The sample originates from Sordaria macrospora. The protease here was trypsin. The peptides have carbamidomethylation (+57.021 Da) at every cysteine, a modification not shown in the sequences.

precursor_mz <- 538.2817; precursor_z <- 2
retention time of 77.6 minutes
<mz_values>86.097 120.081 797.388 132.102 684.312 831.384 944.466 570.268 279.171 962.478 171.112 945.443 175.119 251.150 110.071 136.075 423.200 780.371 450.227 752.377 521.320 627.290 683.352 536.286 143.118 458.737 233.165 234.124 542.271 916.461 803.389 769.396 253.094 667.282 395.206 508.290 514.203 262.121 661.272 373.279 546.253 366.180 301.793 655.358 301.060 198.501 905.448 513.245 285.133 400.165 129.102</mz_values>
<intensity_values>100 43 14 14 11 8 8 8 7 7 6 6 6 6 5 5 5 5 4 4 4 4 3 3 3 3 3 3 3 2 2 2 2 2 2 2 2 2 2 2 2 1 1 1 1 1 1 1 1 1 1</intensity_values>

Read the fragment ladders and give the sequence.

Precursor m/z 538.2817 at 2+ works out to 1074.549 Da neutral mass.

y ions in order from the C-terminus, measured from water plus a proton (19.018):
y1 132.102: +113.084 = L/I
y2 279.171: +147.069 = F
y? 905.448: +626.277 = residues not identified by this step
y? 962.478: +57.030 = G
Delta mass, final y ion to intact peptide (MH+): 113.08 = L/I

We read the b series from the N-terminus, starting from a proton (1.007):
b2 171.112: +170.105 = perhaps A + V, or G + L/I (order unknown)
b? 536.286: +365.174 = residues not identified by this step
b? 683.352: +147.066 = F
b? 797.388: +114.036 = N
b? 944.466: +147.078 = F
From the final b ion to the full peptide (MH+, water subtracted): 113.08 = L/I

Sequence with mass gaps: LG[365.174]FNFL. Mass does not tell L from I, so L stands for either.

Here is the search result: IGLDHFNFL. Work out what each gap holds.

The gap of 365.174 is LDH, calculated 365.170.
Calculated mass 1074.550 Da; observed 1074.549 Da.

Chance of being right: 0.99
Fragment matches: 86.097 is L/I immonium; 120.081 is F immonium; 797.388 is b7; 132.102 is y1; 944.466 is b8; 279.171 is y2; 962.478 is y8; 171.112 is b2; 945.443 is y8-NH3; 110.071 is H immonium; 423.200 is int(GLDH); 780.371 is b7-NH3; 683.352 is b6; 536.286 is b5; 143.118 is a2; 234.124 is int(FN-CO); 769.396 is a7; 253.094 is int(DH); 508.290 is a5; 514.203 is int(DHFN); 262.121 is int(FN); 366.180 is int(LDH); 655.358 is a6; 905.448 is y7; 513.245 is int(LDHF); 285.133 is int(HF); 400.165 is int(DHF)